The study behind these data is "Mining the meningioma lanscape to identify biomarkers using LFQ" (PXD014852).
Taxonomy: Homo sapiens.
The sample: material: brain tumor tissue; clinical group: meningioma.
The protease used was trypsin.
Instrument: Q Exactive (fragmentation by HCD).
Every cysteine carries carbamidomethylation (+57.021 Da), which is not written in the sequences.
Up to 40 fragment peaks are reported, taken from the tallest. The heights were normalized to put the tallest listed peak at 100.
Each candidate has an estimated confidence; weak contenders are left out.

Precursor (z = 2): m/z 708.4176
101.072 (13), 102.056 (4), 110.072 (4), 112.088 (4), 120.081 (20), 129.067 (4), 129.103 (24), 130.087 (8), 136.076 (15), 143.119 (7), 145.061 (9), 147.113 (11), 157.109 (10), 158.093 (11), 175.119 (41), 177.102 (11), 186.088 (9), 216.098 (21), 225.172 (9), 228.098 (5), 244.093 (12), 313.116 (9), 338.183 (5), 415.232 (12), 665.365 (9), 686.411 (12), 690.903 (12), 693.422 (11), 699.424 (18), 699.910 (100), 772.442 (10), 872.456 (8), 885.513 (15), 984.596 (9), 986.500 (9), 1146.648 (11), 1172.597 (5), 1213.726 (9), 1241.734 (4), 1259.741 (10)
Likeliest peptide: RLQTSSVLVSGLR
Confidence: near certain
Runners-up: none
Modified residues: none
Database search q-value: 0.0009
Organism: Homo sapiens
Labelled peaks: 699.910 is p-NH3(2+) | 175.119 is y1 | 699.424 is p-H2O(2+) | 885.513 is b8 | 101.072 is imm. Q | 415.232 is y4-NH3 | 158.093 is y1-NH3 | 1146.648 is y11 | 1259.741 is y12 | 157.109 is y1-H2O | 772.442 is b7 | 984.596 is b9 | 145.061 is internal-SG | 112.088 is imm. R-NH3 | 1241.734 is b12